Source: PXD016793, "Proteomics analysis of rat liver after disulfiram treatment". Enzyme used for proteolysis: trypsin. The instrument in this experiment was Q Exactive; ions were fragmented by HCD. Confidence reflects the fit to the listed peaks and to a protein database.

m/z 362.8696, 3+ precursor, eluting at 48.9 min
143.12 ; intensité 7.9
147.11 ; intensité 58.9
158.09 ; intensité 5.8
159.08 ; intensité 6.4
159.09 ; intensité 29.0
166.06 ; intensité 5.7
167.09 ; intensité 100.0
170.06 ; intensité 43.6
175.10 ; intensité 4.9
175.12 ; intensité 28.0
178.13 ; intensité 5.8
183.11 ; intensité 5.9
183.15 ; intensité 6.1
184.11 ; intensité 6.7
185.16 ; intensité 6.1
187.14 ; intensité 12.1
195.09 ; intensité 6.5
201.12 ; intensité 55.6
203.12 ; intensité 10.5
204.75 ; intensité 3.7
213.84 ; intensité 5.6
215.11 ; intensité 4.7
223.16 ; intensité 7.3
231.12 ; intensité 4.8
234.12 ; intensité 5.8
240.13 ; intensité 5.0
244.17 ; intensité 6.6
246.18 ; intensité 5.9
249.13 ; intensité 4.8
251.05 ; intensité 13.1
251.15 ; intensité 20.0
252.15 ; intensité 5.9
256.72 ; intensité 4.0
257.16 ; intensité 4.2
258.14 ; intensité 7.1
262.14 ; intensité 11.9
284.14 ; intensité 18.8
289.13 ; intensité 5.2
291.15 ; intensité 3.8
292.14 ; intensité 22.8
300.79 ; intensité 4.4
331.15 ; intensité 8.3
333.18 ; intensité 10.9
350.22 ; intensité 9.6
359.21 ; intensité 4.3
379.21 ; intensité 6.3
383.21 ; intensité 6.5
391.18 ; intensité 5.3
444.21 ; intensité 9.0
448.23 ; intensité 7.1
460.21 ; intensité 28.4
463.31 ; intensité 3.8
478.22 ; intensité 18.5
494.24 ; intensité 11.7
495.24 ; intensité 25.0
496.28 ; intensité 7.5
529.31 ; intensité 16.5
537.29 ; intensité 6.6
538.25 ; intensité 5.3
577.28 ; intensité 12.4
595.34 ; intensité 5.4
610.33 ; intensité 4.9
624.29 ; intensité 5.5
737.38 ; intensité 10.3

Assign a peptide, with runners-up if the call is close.
VLHLYQGEK (90%)

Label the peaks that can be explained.
  147.11 y1
  333.18 y3
  167.09 y3^2
  231.12 y4^2
  624.29 y5
  737.38 y6
  350.22 b3
  463.31 b4
  258.14 y2-H2O
  444.21 y4-NH3
  185.16 a2

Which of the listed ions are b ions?
b3 and b4.